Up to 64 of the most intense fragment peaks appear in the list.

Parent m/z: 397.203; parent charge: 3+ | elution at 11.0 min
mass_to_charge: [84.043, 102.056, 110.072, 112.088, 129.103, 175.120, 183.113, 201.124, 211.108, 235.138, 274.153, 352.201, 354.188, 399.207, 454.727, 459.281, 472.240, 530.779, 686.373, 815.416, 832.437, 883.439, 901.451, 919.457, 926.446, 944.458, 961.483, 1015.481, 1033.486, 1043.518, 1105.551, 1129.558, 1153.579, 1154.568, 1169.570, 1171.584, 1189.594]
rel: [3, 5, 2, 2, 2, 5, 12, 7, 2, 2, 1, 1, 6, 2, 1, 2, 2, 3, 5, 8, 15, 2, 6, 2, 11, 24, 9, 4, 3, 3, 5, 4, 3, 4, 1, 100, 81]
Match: EVEERSRER (confidence 0.99)
Modified residues: none | Calculated monoisotopic mass: 1188.5847 Da | Explained intensity: 53% | Bonds covered: 6 of 8 | Protein: Eukaryotic translation initiation factor 4 gamma 1 (EIF4G1, Q04637) | Position in protein: 1189-1197 | Neutral mass: 1188.587 Da | Order taken from the database: S6-E8
Explained peaks:
84.043 immonium E-H2O
102.056 a1
112.088 immonium R-NH3
175.120 y1
201.124 a2
211.108 b2-H2O
274.153 y4++
352.201 y5++
354.188 y8+++
472.240 y7-H2O++
530.779 y8++
686.373 y5-NH3
815.416 y6-NH3
832.437 y6
944.458 y7-NH3
961.483 y7
1015.481 b8
1043.518 y8-NH3
1189.594 parent

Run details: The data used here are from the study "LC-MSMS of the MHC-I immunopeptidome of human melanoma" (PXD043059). Material from Homo sapiens was analysed. Experimental condition: extract: MHC class I immunoprecipitated peptides. The samples were not digested with a protease. Run on orbitrap.